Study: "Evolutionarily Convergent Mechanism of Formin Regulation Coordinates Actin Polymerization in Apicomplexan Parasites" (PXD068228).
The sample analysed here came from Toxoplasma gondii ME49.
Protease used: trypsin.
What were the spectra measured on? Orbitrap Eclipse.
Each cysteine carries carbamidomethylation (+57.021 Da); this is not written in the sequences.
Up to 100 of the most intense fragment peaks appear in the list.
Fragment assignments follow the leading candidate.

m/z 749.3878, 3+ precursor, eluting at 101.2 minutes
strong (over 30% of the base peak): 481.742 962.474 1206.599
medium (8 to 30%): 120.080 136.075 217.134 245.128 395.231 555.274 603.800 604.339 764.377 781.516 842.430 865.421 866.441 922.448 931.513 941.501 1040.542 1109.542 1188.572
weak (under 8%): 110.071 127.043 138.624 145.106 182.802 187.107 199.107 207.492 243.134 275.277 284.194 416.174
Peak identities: 604.34 = y6, 764.38 = y7, 865.42 = y8, 962.47 = y9, 481.74 = y9^2, 1109.54 = y10, 555.27 = y10^2, 1206.60 = y11, 603.80 = y11^2, 243.13 = b2, 842.43 = b9, 941.50 = b10, 245.13 = y2-NH3, 1188.57 = y11-H2O, 395.23 = b4-H2O, 199.11 = PT internal, 120.08 = imm(F)
Proposed sequence: ELLGLGDSGVVPFPTCGTLASR
Probability: 90%
Other candidates: none found
Chemical formula: C98H160N26O32S
Explained intensity: 73%
Bonds covered: 9 of 21
Taxon: Toxoplasma gondii